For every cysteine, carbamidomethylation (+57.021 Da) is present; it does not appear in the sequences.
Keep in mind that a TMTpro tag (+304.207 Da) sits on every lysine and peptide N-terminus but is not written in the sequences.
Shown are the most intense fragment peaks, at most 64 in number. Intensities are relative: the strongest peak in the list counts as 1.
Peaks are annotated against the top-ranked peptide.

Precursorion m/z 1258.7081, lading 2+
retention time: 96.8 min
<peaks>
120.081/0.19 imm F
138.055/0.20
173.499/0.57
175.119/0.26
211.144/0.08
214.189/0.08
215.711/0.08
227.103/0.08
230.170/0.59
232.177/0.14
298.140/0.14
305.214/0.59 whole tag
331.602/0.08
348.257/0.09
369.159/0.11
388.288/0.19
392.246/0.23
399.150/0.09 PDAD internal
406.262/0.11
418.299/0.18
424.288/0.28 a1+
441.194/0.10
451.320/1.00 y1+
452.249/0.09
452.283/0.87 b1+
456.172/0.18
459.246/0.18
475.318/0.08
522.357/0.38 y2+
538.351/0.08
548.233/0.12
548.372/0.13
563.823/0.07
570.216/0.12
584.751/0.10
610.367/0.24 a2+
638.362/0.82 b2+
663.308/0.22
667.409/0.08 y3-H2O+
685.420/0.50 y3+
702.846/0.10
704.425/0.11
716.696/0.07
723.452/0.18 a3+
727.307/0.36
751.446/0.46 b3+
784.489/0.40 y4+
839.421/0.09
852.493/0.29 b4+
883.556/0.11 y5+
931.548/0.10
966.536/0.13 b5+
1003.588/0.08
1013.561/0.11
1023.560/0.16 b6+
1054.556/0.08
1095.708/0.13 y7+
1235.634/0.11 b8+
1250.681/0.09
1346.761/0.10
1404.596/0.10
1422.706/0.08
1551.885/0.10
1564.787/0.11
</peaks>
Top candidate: FWITNGPDADVLVVYAK
ID confidence: 99%
Chemical formula: C107[13C]14H184N22[15N]4O31
Theoretical neutral mass: 2515.3972 Da
Intensity explained: 52%
Bonds covered: 13 of 16
Source protein: Isovaleryl-CoA dehydrogenase, mitochondrial (Ivd, P12007)
Protein positions: 195-211
Taxon: Rattus norvegicus
Residues the ladder does not order: P7-D8, A9-D10, V11-L12

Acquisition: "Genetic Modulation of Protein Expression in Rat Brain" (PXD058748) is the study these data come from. Sample from Rattus norvegicus. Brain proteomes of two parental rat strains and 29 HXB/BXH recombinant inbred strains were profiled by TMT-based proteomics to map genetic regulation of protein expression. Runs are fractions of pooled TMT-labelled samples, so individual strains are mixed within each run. Experimental condition: material: whole brain. Enzymatic digestion was performed using trypsin. Instrument: Orbitrap Fusion (fragmentation by HCD).